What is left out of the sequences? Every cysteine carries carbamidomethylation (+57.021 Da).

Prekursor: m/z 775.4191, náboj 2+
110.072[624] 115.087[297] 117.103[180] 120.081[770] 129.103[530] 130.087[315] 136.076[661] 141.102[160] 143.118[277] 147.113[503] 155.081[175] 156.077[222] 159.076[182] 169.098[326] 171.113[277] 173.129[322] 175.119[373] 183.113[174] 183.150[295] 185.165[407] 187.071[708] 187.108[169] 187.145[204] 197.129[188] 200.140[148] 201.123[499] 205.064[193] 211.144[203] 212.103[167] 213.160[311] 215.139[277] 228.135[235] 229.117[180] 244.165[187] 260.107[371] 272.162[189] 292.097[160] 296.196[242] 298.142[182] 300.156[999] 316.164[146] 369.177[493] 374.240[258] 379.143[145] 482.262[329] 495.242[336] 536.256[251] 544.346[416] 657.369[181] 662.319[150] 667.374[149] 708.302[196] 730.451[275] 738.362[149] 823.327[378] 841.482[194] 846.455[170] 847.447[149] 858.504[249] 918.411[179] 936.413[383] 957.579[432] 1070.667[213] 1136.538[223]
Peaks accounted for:
| m/z | ion |
|---|---|
| 147.113 | y1 +K |
| 374.240 | y4 +GGL |
| 544.346 | y6 +GL |
| 730.451 | y8 +SV |
| 858.504 | y9 +Q |
| 957.579 | y10 +V |
| 1070.667 | y11 +L |
| 292.097 | b3 +GSM[+15.9949] |
| 129.103 | y1-H2O |
| 130.087 | y1-NH3 |
| 841.482 | y9-NH3 |
Best match: GSM[+15.9949]STLVQSVGLGGLK [very strong]
Theoretical neutral mass: 1548.8181 Da | Error: +3.5 ppm | Intensity explained: 19% | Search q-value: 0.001 | Organism: Caenorhabditis elegans

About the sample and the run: Organisms in this study: Caenorhabditis elegans and Homo sapiens. Enzyme: trypsin. These are HCD spectra acquired on Q Exactive HF.